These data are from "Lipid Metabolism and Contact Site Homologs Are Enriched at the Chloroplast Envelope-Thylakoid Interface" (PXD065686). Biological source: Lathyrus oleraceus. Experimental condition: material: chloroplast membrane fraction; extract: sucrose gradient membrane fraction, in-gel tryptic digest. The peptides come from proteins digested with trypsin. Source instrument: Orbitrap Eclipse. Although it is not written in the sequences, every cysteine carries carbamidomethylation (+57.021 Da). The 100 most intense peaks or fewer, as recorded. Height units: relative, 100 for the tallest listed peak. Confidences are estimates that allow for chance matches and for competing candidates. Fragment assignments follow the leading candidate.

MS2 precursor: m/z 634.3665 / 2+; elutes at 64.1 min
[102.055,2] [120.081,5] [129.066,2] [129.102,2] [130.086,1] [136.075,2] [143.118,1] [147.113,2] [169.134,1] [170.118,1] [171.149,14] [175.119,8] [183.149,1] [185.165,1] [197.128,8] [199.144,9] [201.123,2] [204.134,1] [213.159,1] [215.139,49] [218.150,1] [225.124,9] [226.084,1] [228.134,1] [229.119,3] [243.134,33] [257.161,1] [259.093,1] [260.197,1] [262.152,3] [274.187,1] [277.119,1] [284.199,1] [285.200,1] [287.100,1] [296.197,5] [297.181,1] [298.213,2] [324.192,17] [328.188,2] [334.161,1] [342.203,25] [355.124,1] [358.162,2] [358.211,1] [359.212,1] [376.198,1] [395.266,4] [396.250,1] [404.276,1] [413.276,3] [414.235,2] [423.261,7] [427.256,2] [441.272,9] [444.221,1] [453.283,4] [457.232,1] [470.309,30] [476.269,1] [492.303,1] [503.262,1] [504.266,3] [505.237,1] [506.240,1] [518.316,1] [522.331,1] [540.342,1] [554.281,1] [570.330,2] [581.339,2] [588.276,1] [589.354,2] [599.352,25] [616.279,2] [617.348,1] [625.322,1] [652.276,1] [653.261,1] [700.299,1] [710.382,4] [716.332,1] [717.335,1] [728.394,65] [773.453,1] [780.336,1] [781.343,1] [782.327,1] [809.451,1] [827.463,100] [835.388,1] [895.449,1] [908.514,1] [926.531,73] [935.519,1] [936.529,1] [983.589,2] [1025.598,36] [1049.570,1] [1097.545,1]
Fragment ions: y1 +R 175.119 | y2 +V 274.187 | y4 +PV 470.309 | y5 +E 599.352 | y6 +E 728.394 | y7 +V 827.463 | y7^2 414.235 | y8 +V 926.531 | y9 +V 1025.598 | b2 +EI 243.134 | b3 +V 342.203 | b4 +V 441.272 | b5 +V 540.342 | y2-NH3 257.161 | y4-NH3 453.283 | y5-H2O 581.339 | y6-H2O 710.382 | y7-H2O 809.451 | y8-H2O 908.514 | b2-H2O 225.124 | b3-H2O 324.192 | b4-H2O 423.261 | b5-H2O 522.331 | a1 102.055 | a2 215.139 | a4 413.276 | int PV-CO 169.134 | int VV-CO 171.149 | int IV-CO 185.165 | int PV 197.128 | int VV 199.144 | int VE-CO 201.123 | int IV 213.159 | int VE 229.119 | int EE 259.093 | int PVV 296.197 | int VVV 298.213 | int VVE 328.188 | int VEE 358.162 | int VVVE 427.256 | int VVEE 457.232
Best hit: EIVVVEEPVVR (near certain, 99%)
Elemental formula: C57H98N14O18; Mass error: +0.1 ppm; Share of listed intensity explained: 88%; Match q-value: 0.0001; Protein: Peptidoglycan binding-like domain-containing protein (KIW84_063795, A0A9D4WB05); Species: Pisum sativum; Neutral mass: 1266.718 Da; Order not fixed by the main ion series: E1-I2, P8-V9